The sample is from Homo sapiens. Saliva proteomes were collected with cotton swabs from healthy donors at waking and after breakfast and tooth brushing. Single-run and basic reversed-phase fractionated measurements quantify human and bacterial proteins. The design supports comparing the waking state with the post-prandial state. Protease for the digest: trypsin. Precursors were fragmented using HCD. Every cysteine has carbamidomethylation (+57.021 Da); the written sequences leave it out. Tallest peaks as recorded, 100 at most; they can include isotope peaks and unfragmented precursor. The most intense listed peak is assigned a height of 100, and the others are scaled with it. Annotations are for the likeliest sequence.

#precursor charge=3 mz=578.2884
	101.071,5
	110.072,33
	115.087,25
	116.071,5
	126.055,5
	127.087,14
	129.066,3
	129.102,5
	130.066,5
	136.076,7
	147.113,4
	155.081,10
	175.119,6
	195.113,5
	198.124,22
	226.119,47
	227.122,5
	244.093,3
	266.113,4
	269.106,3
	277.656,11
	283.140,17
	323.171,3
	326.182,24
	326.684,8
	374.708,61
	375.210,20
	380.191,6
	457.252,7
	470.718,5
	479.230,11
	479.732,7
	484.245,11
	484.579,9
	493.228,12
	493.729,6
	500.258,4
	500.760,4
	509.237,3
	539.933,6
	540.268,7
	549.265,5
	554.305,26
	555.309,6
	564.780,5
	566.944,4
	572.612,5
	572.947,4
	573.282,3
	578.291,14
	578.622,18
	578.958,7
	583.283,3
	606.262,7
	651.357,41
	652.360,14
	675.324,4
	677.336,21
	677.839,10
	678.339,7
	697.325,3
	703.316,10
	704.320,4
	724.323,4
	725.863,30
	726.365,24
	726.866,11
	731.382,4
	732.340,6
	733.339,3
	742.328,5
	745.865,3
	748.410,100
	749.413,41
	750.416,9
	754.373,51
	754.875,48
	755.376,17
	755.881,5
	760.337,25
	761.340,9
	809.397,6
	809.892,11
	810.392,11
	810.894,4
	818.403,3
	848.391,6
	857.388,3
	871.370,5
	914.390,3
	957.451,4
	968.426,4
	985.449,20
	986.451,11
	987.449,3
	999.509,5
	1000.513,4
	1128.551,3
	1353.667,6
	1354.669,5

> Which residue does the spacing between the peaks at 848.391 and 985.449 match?
Here the gap is 137.058, a match for histidine (H) with its residue mass of 137.059.

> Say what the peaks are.
- 101.071: immonium Q
- 110.072: immonium H
- 127.087: int. GP-CO
- 155.081: int. GP
- 175.119: y(1)
- 195.113: int. PP
- 198.124: a(2)
- 226.119: b(2)
- 227.122: b(2)+i
- 244.093: int. Q(+0.98)GG
- 266.113: b(3)-NH3
- 277.656: y(5)²⁺
- 283.140: b(3)
- 323.171: int. PPQ
- 326.182: y(6)²⁺
- 326.684: y(6)²⁺+i
- 374.708: y(7)²⁺
- 375.210: y(7)²⁺+i
- 380.191: b(4)
- 457.252: y(4)
- 484.245: y(14)³⁺
- 484.579: y(14)³⁺+i
- 493.228: b(10)²⁺
- 493.729: b(10)²⁺+i
- 500.258: y(10)²⁺
- 500.760: y(10)²⁺+i
- 509.237: int. PPQQ(+0.98)G
- 554.305: y(5)
- 555.309: y(5)+i
- 564.780: y(11)²⁺
- 572.612: parent-NH3³⁺
- 572.947: parent-NH3³⁺+i
- 573.282: parent-NH3³⁺+2i
- 578.291: parent³⁺
- 578.622: parent³⁺+i
- 578.958: parent³⁺+2i
- 606.262: int. PQQ(+0.98)GGH
- 651.357: y(6)
- 652.360: y(6)+i
- 677.336: y(13)²⁺
- 677.839: y(13)²⁺+i
- 678.339: y(13)²⁺+2i
- 725.863: y(14)²⁺
- 726.365: y(14)²⁺+i
- 726.866: y(14)²⁺+2i
- 731.382: y(7)-NH3
- 745.865: y(15)-NH3²⁺
- 748.410: y(7)
- 749.413: y(7)+i
- 750.416: y(7)+2i
- 754.373: y(15)²⁺
- 754.875: y(15)²⁺+i
- 755.376: y(15)²⁺+2i
- 755.881: y(15)²⁺+3i
- 809.892: y(16)-NH3²⁺
- 810.392: y(16)-NH3²⁺+i
- 810.894: y(16)-NH3²⁺+2i
- 818.403: y(16)²⁺
- 848.391: b(9)
- 957.451: a(10)
- 968.426: b(10)-NH3
- 985.449: b(10)
- 986.451: b(10)+i
- 987.449: b(10)+2i
- 999.509: y(10)
- 1000.513: y(10)+i
- 1128.551: y(11)
- 1353.667: y(13)
- 1354.669: y(13)+i

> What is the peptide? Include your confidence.
PQGPPQQ(+0.98)GGHPPPPQGR (0.99)